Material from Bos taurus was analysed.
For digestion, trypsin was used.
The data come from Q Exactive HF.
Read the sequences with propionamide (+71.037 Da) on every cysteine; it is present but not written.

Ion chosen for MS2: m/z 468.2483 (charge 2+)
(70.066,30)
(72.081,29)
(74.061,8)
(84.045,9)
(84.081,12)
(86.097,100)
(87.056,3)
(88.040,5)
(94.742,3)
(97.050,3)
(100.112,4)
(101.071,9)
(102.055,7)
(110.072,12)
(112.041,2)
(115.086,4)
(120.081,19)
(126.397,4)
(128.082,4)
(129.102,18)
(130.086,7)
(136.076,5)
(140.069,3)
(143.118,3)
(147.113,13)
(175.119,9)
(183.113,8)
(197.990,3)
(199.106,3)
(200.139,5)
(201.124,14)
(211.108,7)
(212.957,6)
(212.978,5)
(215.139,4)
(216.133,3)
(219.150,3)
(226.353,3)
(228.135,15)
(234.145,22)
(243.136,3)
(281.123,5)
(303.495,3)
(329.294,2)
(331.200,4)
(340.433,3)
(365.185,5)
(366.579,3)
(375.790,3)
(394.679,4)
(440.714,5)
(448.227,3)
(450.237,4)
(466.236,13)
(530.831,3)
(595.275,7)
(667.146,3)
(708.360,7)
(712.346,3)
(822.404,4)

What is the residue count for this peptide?
It has 8 residues.

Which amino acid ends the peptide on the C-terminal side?
K, lysine.

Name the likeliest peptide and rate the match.
LNLETMSK (almost certain)

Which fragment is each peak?
74.061 Imm-T; 84.045 Imm-E-H2O; 84.081 Imm-K-NH3; 86.097 Imm-L/I; 87.056 Imm-N; 102.055 Imm-E; 129.102 y1-H2O; 130.086 y1-NH3; 147.113 y1; 200.139 a2; 211.108 b2-NH3; 215.139 int(LE-CO); 216.133 y2-H2O; 228.135 b2; 234.145 y2; 243.136 int(LE); 365.185 y3; 448.227 y4-H2O; 466.236 y4; 595.275 y5; 708.360 y6; 822.404 y7

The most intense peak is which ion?
The peak at m/z 86.097 is assigned to Imm-L/I, which represents the immonium ion of leucine or isoleucine.

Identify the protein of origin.
UDP-glucuronosyltransferase (LOC100138004, E1BBB3), residues 417 to 424.

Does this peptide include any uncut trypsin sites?
None.